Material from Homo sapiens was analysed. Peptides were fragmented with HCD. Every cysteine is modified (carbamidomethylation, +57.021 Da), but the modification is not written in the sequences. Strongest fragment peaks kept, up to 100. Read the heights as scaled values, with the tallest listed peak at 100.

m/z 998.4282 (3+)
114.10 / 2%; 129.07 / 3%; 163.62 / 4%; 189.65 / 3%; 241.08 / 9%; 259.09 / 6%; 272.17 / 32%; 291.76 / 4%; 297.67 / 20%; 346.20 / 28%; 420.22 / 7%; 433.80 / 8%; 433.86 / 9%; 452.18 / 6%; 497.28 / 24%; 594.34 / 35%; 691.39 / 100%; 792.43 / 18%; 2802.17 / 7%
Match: LLGEYGGDSDYEEEEEEEQTPPPQPR, 60%
Fragment assignments: 691.39 (y6), 594.34 (y5), 272.17 (y2), 346.20 (y6²⁺), 497.28 (y4), 297.67 (y5²⁺), 792.43 (y7), 241.08 (int. EE-H2O), 420.22 (int. PPPQ), 259.09 (int. EE)